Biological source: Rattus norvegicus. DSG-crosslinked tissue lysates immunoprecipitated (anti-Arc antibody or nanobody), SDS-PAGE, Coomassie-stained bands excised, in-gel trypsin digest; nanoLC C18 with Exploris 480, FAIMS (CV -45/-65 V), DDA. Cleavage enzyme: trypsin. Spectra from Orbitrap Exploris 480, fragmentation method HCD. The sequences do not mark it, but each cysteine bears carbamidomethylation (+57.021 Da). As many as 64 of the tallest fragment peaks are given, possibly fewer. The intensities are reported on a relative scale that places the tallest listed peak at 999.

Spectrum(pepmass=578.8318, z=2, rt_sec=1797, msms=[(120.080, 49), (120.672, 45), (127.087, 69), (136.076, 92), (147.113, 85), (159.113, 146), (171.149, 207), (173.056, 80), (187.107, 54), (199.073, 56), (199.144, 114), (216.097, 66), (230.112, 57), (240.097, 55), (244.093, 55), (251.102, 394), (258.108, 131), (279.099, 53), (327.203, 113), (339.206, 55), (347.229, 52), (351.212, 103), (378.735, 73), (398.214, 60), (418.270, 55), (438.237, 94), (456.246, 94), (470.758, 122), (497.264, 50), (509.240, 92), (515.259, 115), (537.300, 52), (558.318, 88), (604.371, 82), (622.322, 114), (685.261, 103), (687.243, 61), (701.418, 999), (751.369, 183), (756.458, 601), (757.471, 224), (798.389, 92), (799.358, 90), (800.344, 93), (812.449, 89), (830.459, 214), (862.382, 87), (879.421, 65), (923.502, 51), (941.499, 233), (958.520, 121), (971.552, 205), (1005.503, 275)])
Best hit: VVQEPGSLTVK (firm, 99%)
PTMs: none
Chemical formula: C51H89N13O17
Intensity explained: 39%
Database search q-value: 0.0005
Protein's organism: Rattus norvegicus
Observed mass: 1155.649 Da
Interpreted peaks: y1 = 147.113; a2 = 171.149; b2 = 199.144; b3 = 327.203; y3 = 347.229; y7^2 = 351.212; b4-H2O = 438.237; b4 = 456.246; y9-H2O^2 = 470.758; y6 = 604.371; y7 = 701.418; y8-H2O = 812.449; y8 = 830.459; y9-NH3 = 941.499; y9 = 958.520